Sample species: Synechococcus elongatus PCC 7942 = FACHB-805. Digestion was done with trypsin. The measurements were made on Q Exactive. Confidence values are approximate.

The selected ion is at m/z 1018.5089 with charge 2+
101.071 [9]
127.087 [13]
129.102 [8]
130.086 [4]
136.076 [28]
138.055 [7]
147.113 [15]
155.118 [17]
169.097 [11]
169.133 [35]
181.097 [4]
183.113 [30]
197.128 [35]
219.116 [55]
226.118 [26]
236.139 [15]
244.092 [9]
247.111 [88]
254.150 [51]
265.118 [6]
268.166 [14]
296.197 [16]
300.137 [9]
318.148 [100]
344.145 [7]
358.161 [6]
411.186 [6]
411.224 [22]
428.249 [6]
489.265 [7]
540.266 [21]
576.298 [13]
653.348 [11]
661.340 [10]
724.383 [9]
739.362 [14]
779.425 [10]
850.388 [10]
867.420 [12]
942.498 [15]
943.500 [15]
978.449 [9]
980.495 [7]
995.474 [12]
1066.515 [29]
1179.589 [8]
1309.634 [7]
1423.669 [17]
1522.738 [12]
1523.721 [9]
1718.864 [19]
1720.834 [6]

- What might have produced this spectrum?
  {"M(+15.99)VAPVVDEIAQQYSDQVK": "high"}

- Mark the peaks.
  - Imm-Q, 101.071
- y1-H2O, 129.102
- y1-NH3, 130.086
- Imm-Y, 136.076
- y1, 147.113
- internal AP, 169.097
- internal PV-CO, 169.133
- b2-CH4SO, 183.113
- internal PV, 197.128
- a2, 219.116
- internal DQ, 244.092
- b2, 247.111
- b3-CH4SO, 254.150
- internal VAP, 268.166
- internal PVV, 296.197
- b3-H2O, 300.137
- b3, 318.148
- internal VDE, 344.145
- internal DEI, 358.161
- internal PVVD, 411.224
- y4, 489.265
- internal PVVDE, 540.266
- y5, 576.298
- internal PVVDEI, 653.348
- y6, 739.362
- y7-NH3, 850.388
- y7, 867.420
- y8-NH3, 978.449
- y8, 995.474
- y9, 1066.515
- y10, 1179.589
- y12, 1423.669
- y13, 1522.738
- y15, 1718.864

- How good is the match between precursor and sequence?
  Calculated m/z: 1018.5039; error: +4.9 ppm.

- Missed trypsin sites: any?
  The peptide contains none.

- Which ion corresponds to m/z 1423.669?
  The peak at m/z 1423.669 comes from y12, that is, the last 12 residues (DEIAQQYSDQVK), charge 1+.

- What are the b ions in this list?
  b2 and b3.